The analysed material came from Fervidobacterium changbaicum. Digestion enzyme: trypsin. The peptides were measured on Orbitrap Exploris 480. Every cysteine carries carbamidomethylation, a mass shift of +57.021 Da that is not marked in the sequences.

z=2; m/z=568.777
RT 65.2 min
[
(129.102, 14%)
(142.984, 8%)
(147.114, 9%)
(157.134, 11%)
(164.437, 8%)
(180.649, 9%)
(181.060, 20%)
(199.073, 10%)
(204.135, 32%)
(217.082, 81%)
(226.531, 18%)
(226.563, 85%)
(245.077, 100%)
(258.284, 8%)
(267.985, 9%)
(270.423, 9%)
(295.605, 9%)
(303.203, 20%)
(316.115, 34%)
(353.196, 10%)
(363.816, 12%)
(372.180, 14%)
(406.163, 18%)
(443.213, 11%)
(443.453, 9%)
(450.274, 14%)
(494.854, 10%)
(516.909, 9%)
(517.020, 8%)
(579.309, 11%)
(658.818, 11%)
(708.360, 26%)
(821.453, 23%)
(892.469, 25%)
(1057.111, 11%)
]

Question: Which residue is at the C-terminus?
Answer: Lysine, symbol K.

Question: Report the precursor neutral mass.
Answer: With 1.00728 as the proton mass, (m/z − 1.00728) × 2 = 1135.539 Da.

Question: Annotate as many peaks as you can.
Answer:
y1 147.114
y2 204.135
y3 303.203
y4 450.274
y5 579.309
y6 708.360
y7 821.453
y8 892.469
b2 245.077
b3 316.115
y1-H2O 129.102
a2 217.082
internal-LEE 372.180
internal-EEF 406.163
internal-EALE 443.213

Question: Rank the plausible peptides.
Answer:
1. DEALEEFVGK - 0.99

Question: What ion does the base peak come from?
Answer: Assignment for m/z 245.077: b2, i.e. the first 2 residues (DE), charge 1+.